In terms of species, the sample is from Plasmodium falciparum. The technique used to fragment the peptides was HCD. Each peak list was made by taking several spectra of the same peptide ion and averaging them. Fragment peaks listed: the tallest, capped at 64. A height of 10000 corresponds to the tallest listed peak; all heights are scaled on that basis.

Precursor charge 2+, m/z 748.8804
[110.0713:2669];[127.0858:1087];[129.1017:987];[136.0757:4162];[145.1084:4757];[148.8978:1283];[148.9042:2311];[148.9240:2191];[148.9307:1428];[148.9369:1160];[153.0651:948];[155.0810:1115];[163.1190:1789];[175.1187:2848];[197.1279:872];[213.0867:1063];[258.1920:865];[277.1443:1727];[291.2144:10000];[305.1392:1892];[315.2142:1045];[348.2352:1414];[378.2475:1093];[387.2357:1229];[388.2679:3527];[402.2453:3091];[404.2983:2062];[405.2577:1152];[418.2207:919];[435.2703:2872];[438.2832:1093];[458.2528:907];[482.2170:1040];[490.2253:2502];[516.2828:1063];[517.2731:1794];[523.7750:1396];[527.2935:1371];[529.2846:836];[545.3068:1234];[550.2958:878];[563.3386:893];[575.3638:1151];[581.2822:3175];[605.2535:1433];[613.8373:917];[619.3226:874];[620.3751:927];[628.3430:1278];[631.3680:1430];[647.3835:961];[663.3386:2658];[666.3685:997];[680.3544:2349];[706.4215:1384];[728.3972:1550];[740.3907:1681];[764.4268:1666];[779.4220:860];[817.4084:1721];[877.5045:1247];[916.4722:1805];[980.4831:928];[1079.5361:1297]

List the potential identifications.
[+144.1021]-C[+57.0215]IYVVIDEADR, 99%

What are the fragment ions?
145.11: intact tag
136.08: immonium Y
581.28: b3
175.12: y1
490.23: y4
680.35: b4
305.14: b1
916.47: y8
277.14: a1
817.41: y7
605.25: y5
1079.54: y9
418.22: b2
779.42: b5

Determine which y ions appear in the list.
y1, y4, y5, y7, y8 and y9.

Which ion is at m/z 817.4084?
For m/z 817.4084, the assignment is y7: the last 7 residues (VIDEADR), charge 1+.

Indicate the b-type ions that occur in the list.
b1, b2, b3, b4 and b5.